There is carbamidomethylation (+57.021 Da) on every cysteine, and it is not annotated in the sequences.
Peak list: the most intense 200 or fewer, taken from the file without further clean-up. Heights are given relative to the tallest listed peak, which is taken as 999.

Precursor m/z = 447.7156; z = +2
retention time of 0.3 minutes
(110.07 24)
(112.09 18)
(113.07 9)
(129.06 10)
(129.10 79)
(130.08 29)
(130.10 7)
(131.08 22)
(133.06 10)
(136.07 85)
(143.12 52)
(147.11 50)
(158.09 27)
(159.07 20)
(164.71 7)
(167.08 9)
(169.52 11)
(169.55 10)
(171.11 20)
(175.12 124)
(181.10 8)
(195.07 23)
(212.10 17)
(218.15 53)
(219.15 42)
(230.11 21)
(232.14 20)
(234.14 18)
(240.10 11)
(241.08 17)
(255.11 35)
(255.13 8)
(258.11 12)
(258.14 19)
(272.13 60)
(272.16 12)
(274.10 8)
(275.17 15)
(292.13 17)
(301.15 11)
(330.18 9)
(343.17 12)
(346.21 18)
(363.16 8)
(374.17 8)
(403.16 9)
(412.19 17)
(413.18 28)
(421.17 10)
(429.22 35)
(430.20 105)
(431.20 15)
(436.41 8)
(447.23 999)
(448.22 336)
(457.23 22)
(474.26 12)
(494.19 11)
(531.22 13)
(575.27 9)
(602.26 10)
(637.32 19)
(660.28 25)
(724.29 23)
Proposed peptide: QEYQAQK (99%)
Chemical formula: C38H59N11O14 | Theoretical neutral mass: 893.4243 Da | Precursor mass error: -8.5 ppm | Bonds covered: 5 of 6 | Protein: Small ribosomal subunit protein mS27 (MRPS27, Q92552) | Location: 402-408 | Taxon: Homo sapiens | Neutral mass: 893.417 Da | Stretches of unproven order: Q1-E2
Marked peaks: 129.10 -> y(1)-H2O; 130.08 -> y(1)-NH3; 130.10 -> y(1)-H2O isotope; 136.07 -> Y immonium; 147.11 -> y(1); 230.11 -> a(2); 240.10 -> b(2)-H2O; 241.08 -> b(2)-NH3; 258.11 -> b(2); 258.14 -> y(2)-NH3; 275.17 -> y(2); 346.21 -> y(3); 403.16 -> b(3)-H2O; 421.17 -> b(3); 457.23 -> y(4)-NH3; 474.26 -> y(4); 531.22 -> b(4)-H2O; 602.26 -> b(5)-H2O; 637.32 -> y(5)

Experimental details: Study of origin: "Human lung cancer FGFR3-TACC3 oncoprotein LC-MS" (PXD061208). Origin (species): Homo sapiens. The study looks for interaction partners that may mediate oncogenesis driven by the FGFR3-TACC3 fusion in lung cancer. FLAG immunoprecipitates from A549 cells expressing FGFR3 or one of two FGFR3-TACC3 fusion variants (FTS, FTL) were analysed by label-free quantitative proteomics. Sample conditions: strain: A549; material: cell lysate immunoprecipitate; extract: anti-FLAG immunoprecipitation. The proteins had been digested by trypsin. Spectra from Orbitrap Exploris 480, fragmentation method HCD.